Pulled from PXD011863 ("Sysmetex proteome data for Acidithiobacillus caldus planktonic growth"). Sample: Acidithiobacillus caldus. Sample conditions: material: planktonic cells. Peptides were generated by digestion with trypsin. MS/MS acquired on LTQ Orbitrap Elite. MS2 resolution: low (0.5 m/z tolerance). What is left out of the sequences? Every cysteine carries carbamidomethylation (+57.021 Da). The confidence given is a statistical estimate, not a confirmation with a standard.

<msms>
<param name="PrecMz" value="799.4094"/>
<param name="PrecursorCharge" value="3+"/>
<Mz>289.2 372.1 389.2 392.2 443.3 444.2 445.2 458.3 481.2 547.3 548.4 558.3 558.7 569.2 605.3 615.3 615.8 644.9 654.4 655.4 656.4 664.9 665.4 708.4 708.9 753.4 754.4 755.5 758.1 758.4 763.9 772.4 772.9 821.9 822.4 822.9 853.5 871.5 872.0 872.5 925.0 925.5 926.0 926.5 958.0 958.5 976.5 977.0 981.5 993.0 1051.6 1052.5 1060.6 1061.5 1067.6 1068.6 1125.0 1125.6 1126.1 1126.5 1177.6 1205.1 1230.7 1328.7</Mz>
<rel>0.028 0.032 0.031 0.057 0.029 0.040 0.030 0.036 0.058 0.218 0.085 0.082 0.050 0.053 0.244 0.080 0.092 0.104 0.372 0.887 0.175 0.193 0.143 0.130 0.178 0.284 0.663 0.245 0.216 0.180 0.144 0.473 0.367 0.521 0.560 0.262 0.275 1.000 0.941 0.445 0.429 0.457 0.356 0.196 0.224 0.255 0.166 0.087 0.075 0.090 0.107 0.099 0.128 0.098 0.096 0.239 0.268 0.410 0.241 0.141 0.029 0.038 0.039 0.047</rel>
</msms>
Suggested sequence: SFHMKEPMGALVSQVVPN[+0.9840]GPAAK
P(correct): 0.70
Observed mass: 2395.206 Da
Peaks accounted for:
y3	289.2
y5	443.3
y6	558.3
y7	655.4
y8	754.4
y9	853.5
y10	981.5
y11	1068.6
b3	372.1
b10++	558.7
b11++	615.3
b12	1328.7
b12++	664.9
b13++	708.4
b14++	772.4
b15++	821.9
b16++	871.5
b22++	1125.6
y11-NH3	1051.6
y7 13C	656.4
y8 13C	755.5